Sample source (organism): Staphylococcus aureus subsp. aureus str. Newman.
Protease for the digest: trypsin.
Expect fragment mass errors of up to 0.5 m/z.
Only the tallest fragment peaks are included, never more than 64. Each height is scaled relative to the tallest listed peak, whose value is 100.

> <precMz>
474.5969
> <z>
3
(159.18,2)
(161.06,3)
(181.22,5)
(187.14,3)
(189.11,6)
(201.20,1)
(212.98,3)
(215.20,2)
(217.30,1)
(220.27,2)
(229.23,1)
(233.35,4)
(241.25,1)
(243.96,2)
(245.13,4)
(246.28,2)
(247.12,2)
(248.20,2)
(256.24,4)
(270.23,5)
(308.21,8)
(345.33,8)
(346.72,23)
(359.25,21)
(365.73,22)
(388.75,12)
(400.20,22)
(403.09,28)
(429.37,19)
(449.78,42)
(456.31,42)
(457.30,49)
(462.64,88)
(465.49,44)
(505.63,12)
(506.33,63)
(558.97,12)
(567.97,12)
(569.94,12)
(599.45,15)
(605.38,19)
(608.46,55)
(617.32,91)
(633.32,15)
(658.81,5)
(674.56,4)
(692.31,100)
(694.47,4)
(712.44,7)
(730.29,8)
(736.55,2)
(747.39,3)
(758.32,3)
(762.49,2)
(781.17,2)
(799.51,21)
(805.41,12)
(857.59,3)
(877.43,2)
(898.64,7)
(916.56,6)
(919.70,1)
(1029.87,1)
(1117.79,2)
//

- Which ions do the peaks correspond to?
  y3 at 359.25 | y4 at 506.33 | y5 at 605.38 | y6 at 692.31 | y6 2+ at 346.72 | y7 at 805.41 | y7 2+ at 403.09 | y10 2+ at 567.97 | b2 at 189.11 | b7 at 730.29 | b7 2+ at 365.73 | b9 at 916.56 | y10-H2O 2+ at 558.97 | y11-H2O 2+ at 608.46 | b3-H2O at 270.23 | b7-H2O at 712.44 | b8-H2O at 799.51 | b8-H2O 2+ at 400.20 | b9-H2O 2+ at 449.78 | a2 at 161.06 | b6 or y11 2+ at 617.32

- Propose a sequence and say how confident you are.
  STVSELLSVFGFK(+8.01)
Conf.: 0.99
Could also be: none close

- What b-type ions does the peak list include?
  b2, b7 and b9.

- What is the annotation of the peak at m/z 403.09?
  The ion at m/z 403.09 is y7 2+, corresponding to the last 7 residues (LSVFGFK), charge 2+.

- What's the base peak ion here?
  Ion y6 is the peak at m/z 692.31: the last 6 residues (SVFGFK), charge 1+.

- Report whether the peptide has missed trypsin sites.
  No.